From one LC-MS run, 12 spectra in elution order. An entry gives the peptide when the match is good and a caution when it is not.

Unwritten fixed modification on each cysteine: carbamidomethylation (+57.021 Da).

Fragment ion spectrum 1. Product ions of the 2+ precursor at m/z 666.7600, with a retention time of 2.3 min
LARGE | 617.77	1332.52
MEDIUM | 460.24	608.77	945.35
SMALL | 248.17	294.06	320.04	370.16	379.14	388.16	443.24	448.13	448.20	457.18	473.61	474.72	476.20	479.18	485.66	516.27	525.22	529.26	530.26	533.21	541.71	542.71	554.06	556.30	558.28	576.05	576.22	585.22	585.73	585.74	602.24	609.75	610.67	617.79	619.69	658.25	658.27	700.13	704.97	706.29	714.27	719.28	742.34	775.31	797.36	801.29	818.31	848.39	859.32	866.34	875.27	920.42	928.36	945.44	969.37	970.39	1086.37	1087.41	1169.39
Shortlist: {"YSHSGSSS(ph)PDTK": "95%"}
Formula: C51H78N15O25P; Source protein: Serine/arginine repetitive matrix protein 2 (SRRM2, Q9UQ35); Organism: Homo sapiens
Assigned peaks: 617.77 = prec-H3PO4(2+); 460.24 = y4; 945.35 = y9; 541.71 = y10(2+); 706.29 = b7; 658.25 = prec-NH3(2+); 714.27 = y6; 775.31 = b8-H3PO4; 529.26 = y5-H3PO4; 576.22 = y11-H2O(2+); 585.22 = y11(2+); 801.29 = y7; 457.18 = b4-H2O; 485.66 = b9(2+); 388.16 = b3

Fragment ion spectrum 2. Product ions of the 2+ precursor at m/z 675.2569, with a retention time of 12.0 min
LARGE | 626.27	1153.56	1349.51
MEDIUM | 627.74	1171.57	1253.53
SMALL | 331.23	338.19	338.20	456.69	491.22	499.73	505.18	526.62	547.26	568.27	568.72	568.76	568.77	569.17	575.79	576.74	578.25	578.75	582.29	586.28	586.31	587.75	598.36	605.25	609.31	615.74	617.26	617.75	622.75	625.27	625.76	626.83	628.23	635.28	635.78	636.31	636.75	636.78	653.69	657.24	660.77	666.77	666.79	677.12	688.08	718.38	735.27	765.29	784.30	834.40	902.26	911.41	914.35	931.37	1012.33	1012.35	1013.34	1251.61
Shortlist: {"S(ph)RSY(ph)SRDYR": "30%", "S(ph)RSYS(ph)RDYR": "20%", "SRSY(ph)S(ph)RDYR": "15%", "S(ph)RS(ph)YSRDYR": "10%"}
The peaks do not settle the modification site.
Assigned peaks, assuming the first: 1349.51 = prec; 626.27 = prec-H3PO4(2+); 914.35 = b7-H3PO4; 338.19 = y2; 609.31 = y4; 1012.33 = b7

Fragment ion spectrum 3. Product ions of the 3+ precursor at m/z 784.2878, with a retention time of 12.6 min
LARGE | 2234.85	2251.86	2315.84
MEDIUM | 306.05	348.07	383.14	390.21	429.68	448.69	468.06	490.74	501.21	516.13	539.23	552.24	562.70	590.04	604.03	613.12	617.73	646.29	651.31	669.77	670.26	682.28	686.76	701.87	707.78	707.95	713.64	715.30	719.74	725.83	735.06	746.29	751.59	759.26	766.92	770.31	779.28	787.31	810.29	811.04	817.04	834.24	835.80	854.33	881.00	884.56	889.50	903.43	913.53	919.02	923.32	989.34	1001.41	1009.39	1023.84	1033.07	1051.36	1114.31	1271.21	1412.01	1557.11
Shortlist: {"HLDGEEDGS(ph)SDQSQAS(ph)GTTGGR": "40%", "HLDGEEDGSS(ph)DQSQAS(ph)GTTGGR": "35%"}
The peaks do not settle the modification site.
Assigned peaks, assuming the first: 1001.41 = y10; 390.21 = y4; 670.26 = b13-H3PO4(2+); 501.21 = y10(2+); 810.29 = b15-NH3(2+); 448.69 = y9-H2O(2+); 562.70 = b11-H3PO4(2+); 835.80 = y16(2+); 1009.39 = b10-H3PO4; 552.24 = b5; 903.43 = y10-H3PO4; 1051.36 = b20-H2O(2+)

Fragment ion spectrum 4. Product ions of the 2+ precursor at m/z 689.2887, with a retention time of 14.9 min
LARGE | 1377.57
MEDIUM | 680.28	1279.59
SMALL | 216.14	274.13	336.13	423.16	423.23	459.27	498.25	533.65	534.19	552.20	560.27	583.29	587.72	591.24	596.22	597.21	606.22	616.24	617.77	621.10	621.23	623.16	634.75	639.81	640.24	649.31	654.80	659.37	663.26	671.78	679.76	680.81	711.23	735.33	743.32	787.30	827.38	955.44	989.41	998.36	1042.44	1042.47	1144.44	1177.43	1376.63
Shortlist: {"(pyro)-QSHSES(ph)PSLQSK": "98%"}
Formula: C53H85N16O25P; Source protein: Serine/arginine repetitive matrix protein 2 (SRRM2, Q9UQ35); Organism: Homo sapiens
Assigned peaks: 1377.57 = prec; 680.28 = prec-H2O(2+); 621.23 = b6-H3PO4; 552.20 = b5; 336.13 = b3; 659.37 = y6; 998.36 = b9-H2O; 1042.44 = y9; 616.24 = b11(2+); 423.16 = b4; 534.19 = b5-H2O; 216.14 = y2-H2O; 1144.44 = b10

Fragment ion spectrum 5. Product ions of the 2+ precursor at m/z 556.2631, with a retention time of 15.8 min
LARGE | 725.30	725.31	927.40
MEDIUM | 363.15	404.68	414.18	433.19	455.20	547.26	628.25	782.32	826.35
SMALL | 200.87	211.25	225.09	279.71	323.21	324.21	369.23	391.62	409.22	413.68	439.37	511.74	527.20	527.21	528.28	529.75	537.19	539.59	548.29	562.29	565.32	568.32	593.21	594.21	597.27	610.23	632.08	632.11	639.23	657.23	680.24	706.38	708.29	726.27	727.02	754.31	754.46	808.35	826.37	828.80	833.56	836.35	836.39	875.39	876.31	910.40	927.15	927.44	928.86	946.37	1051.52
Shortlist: {"ALTTPTHY(ph)K": "80%"}
Assigned peaks: 927.40 = y7; 725.30 = y5; 826.35 = y6; 547.26 = prec-H2O(2+); 628.25 = y4; 455.20 = y7-H2O(2+); 404.68 = y6-H2O(2+); 363.15 = y5(2+); 413.68 = y6(2+); 511.74 = y8-H2O(2+); 610.23 = y4-H2O; 527.20 = y3

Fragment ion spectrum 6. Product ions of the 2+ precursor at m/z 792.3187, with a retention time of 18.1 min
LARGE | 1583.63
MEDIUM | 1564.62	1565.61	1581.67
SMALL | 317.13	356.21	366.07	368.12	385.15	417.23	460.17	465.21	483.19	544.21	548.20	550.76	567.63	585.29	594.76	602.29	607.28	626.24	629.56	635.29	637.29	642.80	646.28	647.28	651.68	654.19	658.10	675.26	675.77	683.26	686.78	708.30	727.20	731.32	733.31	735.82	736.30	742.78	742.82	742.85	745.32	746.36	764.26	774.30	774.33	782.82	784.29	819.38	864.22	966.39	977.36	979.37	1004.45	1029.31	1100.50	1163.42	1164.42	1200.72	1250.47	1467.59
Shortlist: {"FSVSGEGEGDATY(ph)GK": "70%", "FSVSGEGEGDAT(ph)YGK": "20%"}
The peaks do not settle the modification site.
Source protein: Green fluorescent protein (GFP, P42212); Organism: Aequorea victoria
Assigned peaks, assuming the first: 1583.63 = prec; 607.28 = b6; 1250.47 = y12; 977.36 = y9; 1164.42 = y11 iso1; 1163.42 = y11; 548.20 = y4; 675.26 = y13(2+); 646.28 = b7-H2O

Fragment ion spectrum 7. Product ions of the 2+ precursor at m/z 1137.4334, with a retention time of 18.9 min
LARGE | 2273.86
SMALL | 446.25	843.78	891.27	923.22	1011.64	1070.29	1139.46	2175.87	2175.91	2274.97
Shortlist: {"(pyro)-QRGS(ph)ETGSETHESDLAPS(ph)DK": "10%", "(pyro)-QRGSETGS(ph)ETHESDLAPS(ph)DK": "5%", "(pyro)-QRGSETGSETHES(ph)DLAPS(ph)DK": "5%", "(pyro)-QRGS(ph)ETGSETHES(ph)DLAPSDK": "5%"}
The peaks do not settle the modification site.
Assigned peaks, assuming the first: 2273.86 = prec

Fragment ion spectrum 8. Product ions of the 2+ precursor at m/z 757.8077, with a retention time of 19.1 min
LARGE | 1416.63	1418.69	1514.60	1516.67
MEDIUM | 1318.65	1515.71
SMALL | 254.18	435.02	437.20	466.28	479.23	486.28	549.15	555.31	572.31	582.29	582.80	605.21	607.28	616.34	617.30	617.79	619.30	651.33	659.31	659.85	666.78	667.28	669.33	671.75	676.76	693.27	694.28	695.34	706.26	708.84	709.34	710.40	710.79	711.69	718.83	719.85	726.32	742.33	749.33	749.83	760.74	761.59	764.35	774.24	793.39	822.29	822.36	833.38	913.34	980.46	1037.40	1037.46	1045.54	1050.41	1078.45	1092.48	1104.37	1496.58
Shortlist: {"LRS(ph)FS(ph)ASQSTDR": "65%", "LRS(ph)FSASQS(ph)TDR": "10%", "LRS(ph)FSASQST(ph)DR": "10%", "LRS(ph)FSAS(ph)QSTDR": "5%"}
The peaks do not settle the modification site.
Source protein: Zinc finger and BTB domain-containing protein 21 (ZBTB21, Q9ULJ3); Organism: Homo sapiens
Assigned peaks, assuming the first: 1514.60 = prec; 764.35 = y7; 486.28 = b4-H3PO4; 833.38 = y8-H3PO4; 913.34 = y8-H2O; 437.20 = b3; 1037.40 = b8; 822.29 = b6

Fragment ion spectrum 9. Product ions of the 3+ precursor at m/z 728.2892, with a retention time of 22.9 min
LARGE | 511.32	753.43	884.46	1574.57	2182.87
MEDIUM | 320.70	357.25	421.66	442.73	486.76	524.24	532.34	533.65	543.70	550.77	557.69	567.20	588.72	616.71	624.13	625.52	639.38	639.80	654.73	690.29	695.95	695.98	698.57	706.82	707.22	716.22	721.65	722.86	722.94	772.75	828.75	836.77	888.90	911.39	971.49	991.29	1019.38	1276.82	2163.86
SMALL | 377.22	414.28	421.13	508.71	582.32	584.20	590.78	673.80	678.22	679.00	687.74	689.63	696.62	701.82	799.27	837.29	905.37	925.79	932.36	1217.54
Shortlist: {"Y(ph)RSQS(ph)GEDESMNQPGPIK": "40%", "Y(ph)RS(ph)QSGEDESMNQPGPIK": "30%", "YRS(ph)QS(ph)GEDESMNQPGPIK": "20%"}
The peaks do not settle the modification site.
Source protein: Peroxisomal ATPase PEX1 (PEX1, O43933); Organism: Homo sapiens
Assigned peaks, assuming the first: 511.32 = y5; 753.43 = y7; 884.46 = y8; 1574.57 = b13-H3PO4; 836.77 = b13(2+); 772.75 = b12(2+); 971.49 = y9; 533.65 = b8-NH3(2+); 639.38 = y6; 357.25 = y3; 442.73 = y8(2+); 550.77 = y10(2+); 557.69 = b9-H3PO4(2+); 377.22 = y7(2+)

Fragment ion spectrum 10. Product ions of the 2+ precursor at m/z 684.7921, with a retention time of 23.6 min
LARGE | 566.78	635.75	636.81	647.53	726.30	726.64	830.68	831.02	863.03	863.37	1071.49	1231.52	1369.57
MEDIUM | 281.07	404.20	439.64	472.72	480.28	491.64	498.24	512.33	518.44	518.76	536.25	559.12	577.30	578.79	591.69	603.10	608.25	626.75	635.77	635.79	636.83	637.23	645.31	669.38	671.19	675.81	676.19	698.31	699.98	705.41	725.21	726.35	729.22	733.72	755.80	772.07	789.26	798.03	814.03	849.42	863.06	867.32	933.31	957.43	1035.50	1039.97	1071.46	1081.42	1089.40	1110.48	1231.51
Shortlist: {"HCPY(ph)LDTINR": "60%"}
Assigned peaks: 1231.52 = y9; 1071.49 = y8; 536.25 = y8(2+)

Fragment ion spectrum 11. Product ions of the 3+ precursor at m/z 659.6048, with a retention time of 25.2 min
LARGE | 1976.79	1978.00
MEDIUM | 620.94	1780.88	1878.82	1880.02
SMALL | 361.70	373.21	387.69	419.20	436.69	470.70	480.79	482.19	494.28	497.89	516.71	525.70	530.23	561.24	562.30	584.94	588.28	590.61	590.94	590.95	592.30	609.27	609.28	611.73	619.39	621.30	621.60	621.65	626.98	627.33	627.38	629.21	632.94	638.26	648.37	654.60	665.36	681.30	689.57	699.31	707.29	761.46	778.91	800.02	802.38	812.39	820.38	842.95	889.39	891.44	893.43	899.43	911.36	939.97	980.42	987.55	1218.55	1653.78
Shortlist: {"RLS(ph)NSS(ph)LCSIEEEHR": "50%", "RLSNS(ph)S(ph)LCSIEEEHR": "30%", "RLS(ph)NS(ph)SLCSIEEEHR": "10%"}
The peaks do not settle the modification site.
Source protein: Ral GTPase-activating protein subunit alpha-2 (RALGAPA2, Q2PPJ7); Organism: Homo sapiens
Assigned peaks, assuming the first: 1976.79 = prec; 699.31 = y5; 899.43 = y7; 812.39 = y6; 820.38 = b7-H3PO4; 707.29 = b6-H3PO4; 638.26 = b5; 530.23 = y8(2+); 681.30 = y5-H2O

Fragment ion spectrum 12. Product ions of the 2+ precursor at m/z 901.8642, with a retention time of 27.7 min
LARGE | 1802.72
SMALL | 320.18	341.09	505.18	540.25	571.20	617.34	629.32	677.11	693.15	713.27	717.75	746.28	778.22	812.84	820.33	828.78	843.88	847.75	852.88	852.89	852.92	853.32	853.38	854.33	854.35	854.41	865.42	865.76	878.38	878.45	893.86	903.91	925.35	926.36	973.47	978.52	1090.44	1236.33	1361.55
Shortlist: {"YRS(ph)PEPDPYLS(ph)YR": "50%", "YRS(ph)PEPDPYLSY(ph)R": "20%", "YRS(ph)PEPDPY(ph)LSYR": "15%"}
The peaks do not settle the modification site.
Source protein: Dual specificity protein kinase CLK3 (CLK3, P49761); Organism: Homo sapiens
Assigned peaks, assuming the first: 1802.72 = prec; 852.88 = prec-H3PO4(2+); 713.27 = b5; 878.38 = y6; 320.18 = b2; 820.33 = y12(2+); 925.35 = b7; 505.18 = y3

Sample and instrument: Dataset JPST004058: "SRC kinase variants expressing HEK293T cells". Sample from Homo sapiens. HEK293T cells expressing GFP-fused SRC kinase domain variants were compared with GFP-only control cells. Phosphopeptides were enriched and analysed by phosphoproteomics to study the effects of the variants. Sample details: strain: HEK293T; material: cell lysate; extract: TiO2 phosphopeptide enrichment. Digestion enzyme: trypsin.